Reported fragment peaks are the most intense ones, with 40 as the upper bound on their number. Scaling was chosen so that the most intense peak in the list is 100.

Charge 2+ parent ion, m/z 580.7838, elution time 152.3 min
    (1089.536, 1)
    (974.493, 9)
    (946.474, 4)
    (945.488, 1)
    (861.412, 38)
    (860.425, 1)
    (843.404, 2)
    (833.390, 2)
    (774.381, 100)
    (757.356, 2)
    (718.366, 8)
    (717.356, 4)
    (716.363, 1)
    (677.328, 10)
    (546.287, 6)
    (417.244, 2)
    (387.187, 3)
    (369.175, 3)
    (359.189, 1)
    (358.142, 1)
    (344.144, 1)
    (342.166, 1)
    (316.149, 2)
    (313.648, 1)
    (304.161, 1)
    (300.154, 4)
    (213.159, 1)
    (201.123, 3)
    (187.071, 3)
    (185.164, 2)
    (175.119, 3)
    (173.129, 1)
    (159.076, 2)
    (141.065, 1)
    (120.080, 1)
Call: ADLSPMELER
Probability correct: 0.99
Other possibilities: -
Modifications: none | Formula: C48H81N13O18S | Matched intensity: 85% | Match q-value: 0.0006 | Order not fixed by the main ion series: A1-D2
Assignments:
y1: 175.119
y2: 304.161
y3: 417.244
y4: 546.287
y5: 677.328
y6: 774.381
y7: 861.412
y8: 974.493
b2: 187.071
b3: 300.154
b4: 387.187
y6-NH3: 757.356
y7-H2O: 843.404
b4-H2O: 369.175
a2: 159.076
int LS-CO: 173.129
int LS: 201.123
int DLS: 316.149
int PME: 358.142

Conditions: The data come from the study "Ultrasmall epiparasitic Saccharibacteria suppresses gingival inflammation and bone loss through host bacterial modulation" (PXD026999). The sample under study is from Schaalia odontolytica. Sample details: material: cell wall; medium: brain heart infusion (BHI) broth; time: 24 h growth; extract: mutanolysin-released cell wall proteins. The digesting enzyme was trypsin. Which instrument? Orbitrap Fusion.